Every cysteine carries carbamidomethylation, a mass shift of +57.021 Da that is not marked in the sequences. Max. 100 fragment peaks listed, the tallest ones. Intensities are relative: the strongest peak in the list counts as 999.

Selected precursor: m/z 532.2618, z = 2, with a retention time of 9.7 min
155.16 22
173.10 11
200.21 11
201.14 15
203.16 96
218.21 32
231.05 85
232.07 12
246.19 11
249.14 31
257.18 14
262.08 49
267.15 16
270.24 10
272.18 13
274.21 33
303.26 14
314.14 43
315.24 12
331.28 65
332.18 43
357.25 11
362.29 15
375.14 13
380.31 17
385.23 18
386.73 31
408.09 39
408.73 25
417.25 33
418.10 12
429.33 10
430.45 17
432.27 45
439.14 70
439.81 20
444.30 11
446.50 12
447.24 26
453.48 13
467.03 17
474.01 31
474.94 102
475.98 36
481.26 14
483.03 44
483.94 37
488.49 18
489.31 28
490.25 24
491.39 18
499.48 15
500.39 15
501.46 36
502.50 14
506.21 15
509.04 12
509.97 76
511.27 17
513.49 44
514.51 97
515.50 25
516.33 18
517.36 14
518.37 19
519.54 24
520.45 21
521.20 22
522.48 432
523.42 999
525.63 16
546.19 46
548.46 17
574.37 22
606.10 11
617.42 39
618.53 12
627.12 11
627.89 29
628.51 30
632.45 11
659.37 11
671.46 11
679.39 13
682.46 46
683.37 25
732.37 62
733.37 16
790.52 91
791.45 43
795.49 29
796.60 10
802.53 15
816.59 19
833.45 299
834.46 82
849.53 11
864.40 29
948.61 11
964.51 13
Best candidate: VMTDANGISR (firm)
Elemental formula: C42H74N14O16S
Precursor error: -3.5 ppm
Bonds covered: 6 of 9
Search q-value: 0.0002
From protein: Polyadenylate-binding protein (Tb09.211.0930, Q38E63)
Location: 334-343
Protein's organism: Trypanosoma brucei
Observed mass: 1062.509 Da
Peak labels:
- 523.42: parent-H2O++
- 833.45: y8
- 203.16: a2
- 231.05: b2
- 834.46: y8 M+1
- 732.37: y7
- 262.08: y2
- 546.19: y5
- 432.27: y4
- 314.14: b3-H2O
- 617.42: y6
- 417.25: y8++
- 447.24: b4
- 733.37: y7 M+1
- 618.53: y6 M+1

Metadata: The sample originates from Trypanosoma brucei brucei TREU927. Conditions of this sample: strain: TREU927; material: affinity-purified mitoribosomal small subunit assembly intermediate. Proteolytic enzyme: trypsin. Instrument: LTQ Orbitrap Elite. Expect fragment mass errors of up to 0.5 m/z.